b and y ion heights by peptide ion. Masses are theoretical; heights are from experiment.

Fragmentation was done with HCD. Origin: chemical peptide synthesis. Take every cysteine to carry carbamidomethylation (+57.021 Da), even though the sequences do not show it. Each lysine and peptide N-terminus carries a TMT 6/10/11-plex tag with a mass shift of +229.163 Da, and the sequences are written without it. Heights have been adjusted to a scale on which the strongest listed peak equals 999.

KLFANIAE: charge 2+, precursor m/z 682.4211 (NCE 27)
148.0604;10 [y1]
219.0975;40 [y2]
332.1816;10 [y3]
459.8125;70 [b4++]
516.8339;390 [b5++]
573.3760;989 [b6++]
587.4281;30 [b1]
608.8945;999 [b7++]
700.5121;20 [b2]
847.5806;20 [b3]
918.6177;20 [b4]
1032.6606;30 [b5]
1145.7446;20 [b6]

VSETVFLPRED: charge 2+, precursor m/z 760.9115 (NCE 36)
329.2386;809 [b1]
416.2707;220 [b2]
419.1885;50 [y3]
516.2413;539 [y4]
545.3132;420 [b3]
629.3253;150 [y5]
629.8715;340 [b9++]
646.3609;699 [b4]
694.3928;190 [b10++]
745.4293;999 [b5]
776.3937;190 [y6]
875.4622;160 [y7]
892.4977;909 [b6]
976.5098;270 [y8]
1005.5818;380 [b7]
1105.5524;80 [y9]
1192.5845;509 [y10]

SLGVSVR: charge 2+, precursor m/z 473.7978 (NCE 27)
175.1190;999 [y1]
274.1874;20 [y2]
317.2022;170 [b1]
361.2194;50 [y3]
430.2863;110 [b2]
460.2878;20 [y4]
487.3078;120 [b3]
517.3093;120 [y5]
586.3762;250 [b4]
630.3933;100 [y6]
673.4082;430 [b5]
772.4766;260 [b6]

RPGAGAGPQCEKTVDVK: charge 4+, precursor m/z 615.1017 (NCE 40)
193.6393;69 [b1++]
270.6764;34 [b3++]
334.7057;103 [b5++]
370.2242;69 [b6++]
376.2757;551 [y1]
386.2713;276 [b1]
398.7350;241 [b7++]
447.2614;138 [b8++]
475.3441;999 [y2]
511.2906;276 [b9++]
554.6481;69 [y10+++]
556.6399;172 [b12+++]
574.3762;310 [y6++]
590.3711;620 [y3]
591.3060;69 [b10++]
623.3453;103 [b14+++]
638.8975;207 [y7++]
655.8273;276 [b11++]
661.6876;655 [b15+++]
668.4041;69 [b5]
689.4395;344 [y4]
691.3785;69 [y16+++]
694.7104;34 [b16+++]
718.9128;448 [y8++]
739.4412;103 [b6]
782.9421;207 [y9++]
790.4872;413 [y5]
796.4627;310 [b7]
831.4684;172 [y10++]
834.4562;103 [b12++]
859.9792;103 [y11++]
884.9800;69 [b13++]
895.4977;34 [y12++]
934.5143;34 [b14++]
959.5270;69 [y14++]
992.0278;344 [b15++]
1021.5740;103 [b9]
1036.5642;103 [y16++]
1041.5620;69 [b16++]
1310.6473;103 [b11]

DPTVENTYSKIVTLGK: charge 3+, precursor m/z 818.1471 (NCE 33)
345.1971;999 [b1]
376.2757;127 [y1]
433.2972;291 [y2]
442.2499;18 [b2]
543.2976;91 [b3]
546.3813;145 [y3]
608.9233;54 [y7++]
642.3660;73 [b4]
647.4290;254 [y4]
652.4393;91 [y8++]
733.9709;54 [y9++]
746.4974;218 [y5]
771.4086;73 [b5]
784.4948;36 [y10++]
797.4299;200 [b10++]
841.5163;73 [y11++]
853.9719;127 [b11++]
859.5814;91 [y6]
885.4515;54 [b6]
903.5061;91 [b12++]
906.0376;54 [y12++]
954.0300;54 [b13++]
955.5718;36 [y13++]
986.4992;36 [b7]
1006.0956;18 [y14++]
1010.5720;36 [b14++]
1054.6219;236 [y15++]
1236.5946;18 [b9]
1303.8713;18 [y8]